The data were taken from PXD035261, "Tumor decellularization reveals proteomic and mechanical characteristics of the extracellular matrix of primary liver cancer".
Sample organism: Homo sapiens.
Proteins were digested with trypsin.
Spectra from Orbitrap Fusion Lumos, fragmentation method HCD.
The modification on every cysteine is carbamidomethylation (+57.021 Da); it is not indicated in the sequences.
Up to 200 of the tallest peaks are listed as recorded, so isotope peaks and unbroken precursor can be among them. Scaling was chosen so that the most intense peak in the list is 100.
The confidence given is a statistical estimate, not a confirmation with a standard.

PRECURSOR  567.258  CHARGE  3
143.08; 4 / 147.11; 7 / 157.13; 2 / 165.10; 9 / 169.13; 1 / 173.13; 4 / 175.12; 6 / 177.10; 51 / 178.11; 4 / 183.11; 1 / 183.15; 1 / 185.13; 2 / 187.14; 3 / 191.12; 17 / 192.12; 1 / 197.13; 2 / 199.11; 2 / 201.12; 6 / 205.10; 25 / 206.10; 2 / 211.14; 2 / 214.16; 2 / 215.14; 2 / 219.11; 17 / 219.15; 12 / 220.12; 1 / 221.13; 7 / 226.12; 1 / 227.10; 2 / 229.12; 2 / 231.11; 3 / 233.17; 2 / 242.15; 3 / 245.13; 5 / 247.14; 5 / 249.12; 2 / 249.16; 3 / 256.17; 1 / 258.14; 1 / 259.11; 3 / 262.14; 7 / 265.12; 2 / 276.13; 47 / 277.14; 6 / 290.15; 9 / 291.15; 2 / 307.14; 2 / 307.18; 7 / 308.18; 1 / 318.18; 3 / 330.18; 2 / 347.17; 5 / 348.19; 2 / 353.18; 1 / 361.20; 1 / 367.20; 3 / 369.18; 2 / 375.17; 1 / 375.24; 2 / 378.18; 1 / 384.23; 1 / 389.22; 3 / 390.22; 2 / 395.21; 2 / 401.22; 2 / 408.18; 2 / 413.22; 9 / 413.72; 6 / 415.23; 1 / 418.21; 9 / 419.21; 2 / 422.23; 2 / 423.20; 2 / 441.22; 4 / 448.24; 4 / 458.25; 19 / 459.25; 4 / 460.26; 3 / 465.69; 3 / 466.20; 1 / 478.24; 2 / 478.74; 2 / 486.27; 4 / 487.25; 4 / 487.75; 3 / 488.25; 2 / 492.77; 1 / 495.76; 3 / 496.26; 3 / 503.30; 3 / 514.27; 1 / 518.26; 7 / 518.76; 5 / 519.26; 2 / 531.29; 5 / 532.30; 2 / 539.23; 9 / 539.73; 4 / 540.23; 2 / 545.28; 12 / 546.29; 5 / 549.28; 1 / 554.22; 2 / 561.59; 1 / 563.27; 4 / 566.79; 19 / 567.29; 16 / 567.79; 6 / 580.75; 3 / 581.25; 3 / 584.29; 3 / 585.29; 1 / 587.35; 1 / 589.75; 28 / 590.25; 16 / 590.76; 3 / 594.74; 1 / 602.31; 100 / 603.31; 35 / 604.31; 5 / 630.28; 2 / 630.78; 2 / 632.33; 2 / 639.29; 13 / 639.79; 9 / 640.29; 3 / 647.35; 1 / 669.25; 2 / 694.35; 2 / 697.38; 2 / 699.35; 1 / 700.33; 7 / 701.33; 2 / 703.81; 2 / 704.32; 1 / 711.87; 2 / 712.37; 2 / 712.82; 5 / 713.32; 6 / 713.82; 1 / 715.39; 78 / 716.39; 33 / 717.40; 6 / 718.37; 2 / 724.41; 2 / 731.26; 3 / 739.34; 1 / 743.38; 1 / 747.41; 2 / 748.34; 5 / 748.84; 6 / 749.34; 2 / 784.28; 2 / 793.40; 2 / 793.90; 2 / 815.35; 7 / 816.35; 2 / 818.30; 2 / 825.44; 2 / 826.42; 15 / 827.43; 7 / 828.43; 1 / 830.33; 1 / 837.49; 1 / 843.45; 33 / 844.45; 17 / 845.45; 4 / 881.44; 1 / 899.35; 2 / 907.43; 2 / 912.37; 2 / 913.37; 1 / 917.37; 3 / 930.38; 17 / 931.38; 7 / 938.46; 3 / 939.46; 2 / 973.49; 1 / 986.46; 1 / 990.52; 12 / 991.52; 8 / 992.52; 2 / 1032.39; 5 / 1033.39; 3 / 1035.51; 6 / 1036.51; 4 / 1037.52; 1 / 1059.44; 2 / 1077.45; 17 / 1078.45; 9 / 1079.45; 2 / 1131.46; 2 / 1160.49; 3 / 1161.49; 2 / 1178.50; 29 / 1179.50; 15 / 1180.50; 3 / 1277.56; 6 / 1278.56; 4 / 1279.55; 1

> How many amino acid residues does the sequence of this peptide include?
Length: 15 residues.

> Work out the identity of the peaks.
mz,ion
147.11,y_1 +K
262.14,y_2 +D
448.24,y_4 +SV
563.27,y_5 +D
700.33,y_6 +H
815.35,y_7 +D
408.18,y_7(2+)
930.38,y_8 +D
465.69,y_8(2+)
1077.45,y_9 +F
539.23,y_9(2+)
1178.50,y_10 +T
589.75,y_10(2+)
1277.56,y_11 +V
639.29,y_11(2+)
712.82,y_12(2+) +F
748.34,y_13(2+) +A
205.10,b_2 +GF
276.13,b_3 +A
423.20,b_4 +F
912.37,y_8-H2O
1059.44,y_9-H2O
1160.49,y_10-H2O
580.75,y_10-H2O(2+)
630.28,y_11-H2O(2+)
703.81,y_12-H2O(2+)
739.34,y_13-H2O(2+)
177.10,a_2
395.21,a_4
318.18,internal AFV
330.18,internal FVT-H2O
348.19,internal FVT
178.11,a_2 iso1
206.10,b_2 iso1
277.14,b_3 iso1
466.20,y_8(2+) iso1
539.73,y_9(2+) iso1
540.23,y_9(2+) iso2
581.25,y_10-H2O(2+) iso1
590.25,y_10(2+) iso1
590.76,y_10(2+) iso2
630.78,y_11-H2O(2+) iso1
639.79,y_11(2+) iso1
640.29,y_11(2+) iso2
701.33,y_6 iso1
704.32,y_12-H2O(2+) iso1
713.32,y_12(2+) iso1
713.82,y_12(2+) iso2
748.84,y_13(2+) iso1
749.34,y_13(2+) iso2
816.35,y_7 iso1
913.37,y_8-H2O iso1
931.38,y_8 iso1
1078.45,y_9 iso1
1079.45,y_9 iso2
1161.49,y_10-H2O iso1
1179.50,y_10 iso1
1180.50,y_10 iso2
1278.56,y_11 iso1

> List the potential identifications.
1. GFAFVTFDDHDSVDK 99%
Probable second peptide in the scan: AAFQLGSPWR (2+), giving b_2 143.08, y_1 175.12, b_3 290.15, y_2 361.20, b_4 418.21, y_3 458.25, b_5 531.29, y_4 545.28, y_5 602.31, y_6 715.39, y_7 843.45, y_8 990.52